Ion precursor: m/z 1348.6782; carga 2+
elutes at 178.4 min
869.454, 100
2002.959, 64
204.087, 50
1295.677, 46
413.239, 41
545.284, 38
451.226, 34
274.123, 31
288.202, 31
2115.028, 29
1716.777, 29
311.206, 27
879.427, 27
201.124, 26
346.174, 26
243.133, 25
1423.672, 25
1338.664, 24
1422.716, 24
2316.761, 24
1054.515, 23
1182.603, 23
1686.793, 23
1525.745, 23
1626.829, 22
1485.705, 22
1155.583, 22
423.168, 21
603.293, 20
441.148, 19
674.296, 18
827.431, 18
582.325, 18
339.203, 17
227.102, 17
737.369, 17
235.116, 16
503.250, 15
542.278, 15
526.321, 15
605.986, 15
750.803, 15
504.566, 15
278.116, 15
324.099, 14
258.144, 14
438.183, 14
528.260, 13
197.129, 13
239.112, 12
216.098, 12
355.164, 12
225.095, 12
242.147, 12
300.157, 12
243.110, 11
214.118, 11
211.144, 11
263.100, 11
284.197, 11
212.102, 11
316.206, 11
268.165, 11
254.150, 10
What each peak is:
| m/z | ion |
|---|---|
| 545.284 | y4+ |
| 869.454 | y7+ +PIN |
| 1182.603 | y10+ +QGQ |
| 1295.677 | y11+ +I |
| 2115.028 | y18+ |
| 582.325 | b6+ |
| 528.260 | y4-NH3+ |
| 227.102 | b2-NH3+ |
| 451.226 | b5-H2O+ |
| 1155.583 | b11-H2O+ |
| 339.203 | int QPI |
Candidates, best first: {"DKGPAILAEDYLDIQGQPINPWSR": 0.60}

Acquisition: Sample species: Schistosoma mansoni. Sample details: material: male head; time: adult, 45 days after mouse infection; sex: male. The proteins underwent trypsin digestion.